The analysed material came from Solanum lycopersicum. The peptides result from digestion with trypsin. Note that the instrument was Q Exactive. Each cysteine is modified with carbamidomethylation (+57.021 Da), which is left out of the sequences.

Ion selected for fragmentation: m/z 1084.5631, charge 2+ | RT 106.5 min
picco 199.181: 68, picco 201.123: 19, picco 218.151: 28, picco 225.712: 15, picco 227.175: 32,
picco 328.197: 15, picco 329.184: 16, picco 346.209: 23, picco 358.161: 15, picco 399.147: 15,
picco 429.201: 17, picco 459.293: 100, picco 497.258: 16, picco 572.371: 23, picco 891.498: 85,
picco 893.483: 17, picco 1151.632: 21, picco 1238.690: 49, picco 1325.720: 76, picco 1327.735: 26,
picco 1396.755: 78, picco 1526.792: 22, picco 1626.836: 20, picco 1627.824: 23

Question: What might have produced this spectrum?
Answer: LLEDATEASSFISTMIIQAK
ID confidence: 99%
Other contenders: none close

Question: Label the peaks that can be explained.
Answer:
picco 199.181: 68 [a2], picco 201.123: 19 [y2-NH3], picco 218.151: 28 [y2], picco 225.712: 15 [none], picco 227.175: 32 [b2],
picco 328.197: 15 [y3-H2O], picco 329.184: 16 [y3-NH3], picco 346.209: 23 [y3], picco 358.161: 15 [internal-LED], picco 399.147: 15 [none],
picco 429.201: 17 [internal-LEDA], picco 459.293: 100 [y4], picco 497.258: 16 [none], picco 572.371: 23 [y5], picco 891.498: 85 [y8],
picco 893.483: 17 [none], picco 1151.632: 21 [y10], picco 1238.690: 49 [y11], picco 1325.720: 76 [y12], picco 1327.735: 26 [none],
picco 1396.755: 78 [y13], picco 1526.792: 22 [none], picco 1626.836: 20 [y15], picco 1627.824: 23 [none]

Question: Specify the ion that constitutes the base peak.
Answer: The peak at m/z 459.293 belongs to y4, i.e. the last 4 residues (IQAK), charge 1+.

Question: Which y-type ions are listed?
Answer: y2, y3, y4, y5, y8, y10, y11, y12, y13 and y15.